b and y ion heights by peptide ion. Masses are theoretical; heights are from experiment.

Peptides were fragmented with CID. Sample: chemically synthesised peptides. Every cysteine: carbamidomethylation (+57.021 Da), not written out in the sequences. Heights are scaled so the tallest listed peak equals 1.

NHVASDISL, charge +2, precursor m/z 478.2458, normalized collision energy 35
737.358[1.00](b7)  412.698[0.67](b8^2)  219.134[0.57](y2)  824.390[0.42](b8)  369.182[0.08](b7^2)  624.274[0.06](b6)
422.215[0.03](b4)  509.247[0.03](b5)  332.218[0.03](y3)  447.245[0.03](y4)  534.277[0.03](y5)  421.224[0.02](y8^2)
351.178[0.01](b3)  704.383[0.01](y7)  252.109[0.01](b2)  605.314[0.01](y6)

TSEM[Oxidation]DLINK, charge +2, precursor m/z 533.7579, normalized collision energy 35
878.429[1.00](y7)  261.156[0.74](y2)  749.386[0.69](y6)  374.240[0.65](y3)  439.718[0.65](y7^2)  487.324[0.46](y4)
806.360[0.45](b7)  602.351[0.42](y5)  483.234[0.35](y8^2)  693.276[0.24](b6)  189.087[0.20](b2)  580.192[0.18](b5)
920.403[0.15](b8)  375.197[0.14](y6^2)  244.166[0.14](y4^2)  965.461[0.13](y8)  465.165[0.12](b4)  318.130[0.06](b3)

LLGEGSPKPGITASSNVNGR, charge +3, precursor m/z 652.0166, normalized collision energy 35
864.437[1.00](y18^2)  771.405[0.34](y16^2)  733.359[0.31](y7)  699.378[0.25](y14^2)  559.295[0.20](y5)  611.346[0.18](b13^2)
646.327[0.17](y6)  445.252[0.12](y4)  804.396[0.12](y8)  346.183[0.11](y3)  557.293[0.11](b6)  227.175[0.10](b2)
413.239[0.10](b4)  575.827[0.09](b12^2)  742.894[0.08](y15^2)  755.399[0.08](b16^2)  835.926[0.07](y17^2)  879.493[0.06](b9)
698.378[0.05](b15^2)  782.441[0.05](b8)  1049.599[0.05](b11)  905.444[0.05](y9)  284.197[0.04](b3)  453.225[0.04](y9^2)
402.702[0.04](y8^2)  367.183[0.04](y7^2)  538.278[0.03](y11^2)  586.805[0.03](y12^2)  470.261[0.03](b5)  440.250[0.03](b9^2)
1150.647[0.02](b12)  861.955[0.02](b18^2)  1221.684[0.02](b13)  920.979[0.02](y19^2)  890.465[0.01](b19^2)  232.140[0.01](y2)
525.303[0.01](b11^2)  468.761[0.01](b10^2)  936.515[0.01](b10)  280.151[0.01](y5^2)  1018.528[0.01](y10)  1075.549[0.01](y11)
323.667[0.01](y6^2)  223.130[0.01](y4^2)  1172.602[0.01](y12)  1308.716[0.01](b14)

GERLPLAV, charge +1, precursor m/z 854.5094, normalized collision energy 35
668.445[1.00](y6)  737.430[0.55](b7)  343.172[0.53](b3)  456.257[0.29](b4)  399.260[0.28](y4)  666.393[0.11](b6)
512.344[0.07](y5)  553.309[0.02](b5)  797.488[0.01](y7)  302.207[0.01](y3)

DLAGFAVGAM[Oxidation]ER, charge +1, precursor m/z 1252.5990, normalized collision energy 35
1137.572[1.00](y11)  1078.487[0.06](b11)  674.351[0.04](b7)  802.409[0.03](b9)  1024.488[0.03](y10)  949.445[0.02](b10)
575.282[0.02](b6)  953.451[0.02](y9)  749.361[0.01](y7)  731.372[0.01](b8)  579.255[0.01](y5)  896.429[0.01](y8)
678.324[0.01](y6)  504.245[0.01](b5)  522.234[0.01](y4)  451.197[0.01](y3)  357.177[0.01](b4)

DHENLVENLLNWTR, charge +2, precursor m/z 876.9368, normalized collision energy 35
1045.542[1.00](y8)  1144.611[0.77](y9)  576.289[0.54](y4)  916.500[0.46](y7)  708.331[0.45](b6)  609.263[0.40](b5)
689.373[0.36](y5)  1177.585[0.34](b10)  1371.738[0.32](y11)  1064.501[0.29](b9)  837.374[0.29](b7)  1500.781[0.29](y12)
819.423[0.27](y13^2)  802.457[0.23](y6)  462.246[0.22](y3)  1257.695[0.20](y10)  496.179[0.16](b4)  382.136[0.15](b3)
1291.628[0.15](b11)  951.417[0.10](b8)  1477.707[0.10](b12)  253.093[0.08](b2)  276.167[0.05](y2)  1578.755[0.04](b13)
646.318[0.01](b11^2)  523.275[0.01](y8^2)  750.894[0.01](y12^2)  789.881[0.01](b13^2)  739.357[0.01](b12^2)  686.373[0.01](y11^2)
476.212[0.01](b8^2)  589.296[0.01](b10^2)  629.351[0.01](y10^2)  419.190[0.01](b7^2)

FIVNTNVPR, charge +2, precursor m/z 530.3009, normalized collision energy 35
799.442[1.00](y7)  272.172[0.48](y2)  261.160[0.48](b2)  700.374[0.47](y6)  788.430[0.20](b7)  586.331[0.16](y5)
360.228[0.14](b3)  485.283[0.14](y4)  400.225[0.13](y7^2)  371.240[0.08](y3)  474.271[0.05](b4)  575.319[0.04](b5)
456.767[0.04](y8^2)  175.119[0.03](y1)  689.362[0.03](b6)  912.526[0.01](y8)  885.483[0.01](b8)  350.690[0.01](y6^2)
243.145[0.01](y4^2)  293.669[0.01](y5^2)

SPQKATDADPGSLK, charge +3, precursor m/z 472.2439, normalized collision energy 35
501.303[1.00](y5)  457.714[0.92](b9^2)  616.330[0.43](y6)  251.155[0.20](y5^2)  578.267[0.18](b12^2)  364.682[0.15](b7^2)
400.201[0.13](b8^2)  687.367[0.13](y7)  914.421[0.08](b9)  404.250[0.08](y4)  802.394[0.08](y8)  308.669[0.08](y6^2)
452.225[0.07](y9^2)  613.330[0.07](b6)  728.357[0.06](b7)  307.169[0.05](b6^2)  185.092[0.05](b2)  551.791[0.04](y11^2)
441.246[0.04](b4)  664.346[0.04](y13^2)  512.283[0.03](b5)  347.229[0.03](y3)  401.701[0.03](y8^2)  344.187[0.02](y7^2)
799.394[0.02](b8)  313.151[0.01](b3)  634.810[0.01](b13^2)  506.241[0.01](b10^2)  147.113[0.01](y1)  487.743[0.01](y10^2)
974.479[0.01](y10)  260.197[0.01](y2)

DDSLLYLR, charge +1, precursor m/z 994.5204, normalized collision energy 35
764.466[1.00](y6)  879.493[0.48](y7)  707.325[0.02](b6)  544.261[0.02](b5)  677.434[0.01](y5)  820.409[0.01](b7)
451.266[0.01](y3)  564.350[0.01](y4)  431.177[0.01](b4)  318.093[0.01](b3)  288.203[0.01](y2)

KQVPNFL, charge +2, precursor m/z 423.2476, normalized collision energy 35
356.229[1.00](b3)  490.266[0.84](y4)  714.393[0.49](b6)  357.700[0.36](b6^2)  589.334[0.17](y5)  567.325[0.15](b5)
132.102[0.10](y1)  279.170[0.08](y2)  257.161[0.04](b2)  453.282[0.02](b4)  393.213[0.02](y3)  227.145[0.01](b4^2)
717.393[0.01](y6)  284.166[0.01](b5^2)

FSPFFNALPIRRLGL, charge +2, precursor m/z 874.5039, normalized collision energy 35
808.957[1.00](b14^2)  757.454[0.69](y13^2)  723.904[0.33](b12^2)  800.970[0.22](y14^2)  824.547[0.21](y7)  614.410[0.15](y5)
458.309[0.12](y4)  780.446[0.11](b13^2)  811.377[0.10](b7)  1290.699[0.08](b11)  1122.711[0.07](y10)  727.494[0.07](y6)
937.631[0.07](y8)  635.393[0.06](y11^2)  740.340[0.06](b6)  479.229[0.06](b4)  626.297[0.05](b5)  1008.668[0.04](y9)
332.160[0.04](b3)  924.461[0.04](b8)  1269.779[0.03](y11)  469.319[0.03](y8^2)  412.777[0.02](y7^2)  1513.900[0.01](y13)
1416.847[0.01](y12)  1134.598[0.01](b10)  302.207[0.01](y3)  1021.514[0.01](b9)  1600.932[0.01](y14)

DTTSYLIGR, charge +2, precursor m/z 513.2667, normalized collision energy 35
458.309[1.00](y4)  232.140[0.82](y2)  809.452[0.82](y7)  345.224[0.72](y3)  621.372[0.72](y5)  708.404[0.56](y6)
794.393[0.55](b7)  405.162[0.52](b4)  405.229[0.52](y7^2)  681.309[0.40](b6)  217.082[0.28](b2)  568.225[0.22](b5)
175.119[0.13](y1)  851.415[0.10](b8)  318.130[0.05](b3)  311.190[0.01](y5^2)  910.499[0.01](y8)